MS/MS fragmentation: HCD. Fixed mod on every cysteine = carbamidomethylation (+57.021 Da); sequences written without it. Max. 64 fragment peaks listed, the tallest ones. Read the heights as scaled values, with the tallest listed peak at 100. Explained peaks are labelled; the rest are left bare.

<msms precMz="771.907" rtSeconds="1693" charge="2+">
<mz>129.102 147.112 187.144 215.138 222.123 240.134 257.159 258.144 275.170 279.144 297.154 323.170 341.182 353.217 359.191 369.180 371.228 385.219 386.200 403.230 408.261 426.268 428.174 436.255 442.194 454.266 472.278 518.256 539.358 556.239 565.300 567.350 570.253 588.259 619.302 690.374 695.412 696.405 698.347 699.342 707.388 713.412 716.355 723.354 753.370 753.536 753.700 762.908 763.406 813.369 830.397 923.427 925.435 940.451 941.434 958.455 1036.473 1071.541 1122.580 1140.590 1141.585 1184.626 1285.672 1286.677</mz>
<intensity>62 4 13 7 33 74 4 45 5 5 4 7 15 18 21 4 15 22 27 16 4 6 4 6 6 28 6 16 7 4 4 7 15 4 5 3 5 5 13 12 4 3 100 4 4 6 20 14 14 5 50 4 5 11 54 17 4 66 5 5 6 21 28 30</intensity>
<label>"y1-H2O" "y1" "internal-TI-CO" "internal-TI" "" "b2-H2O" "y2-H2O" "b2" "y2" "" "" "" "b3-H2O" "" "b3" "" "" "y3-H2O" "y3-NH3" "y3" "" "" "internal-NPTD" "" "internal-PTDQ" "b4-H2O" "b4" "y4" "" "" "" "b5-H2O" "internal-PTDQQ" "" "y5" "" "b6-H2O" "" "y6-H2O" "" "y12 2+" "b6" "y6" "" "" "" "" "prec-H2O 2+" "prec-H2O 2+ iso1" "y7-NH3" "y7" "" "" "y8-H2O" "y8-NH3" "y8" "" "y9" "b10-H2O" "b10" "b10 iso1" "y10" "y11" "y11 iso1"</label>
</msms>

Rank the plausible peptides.
1. EKTIIQNPTDQQK | 99%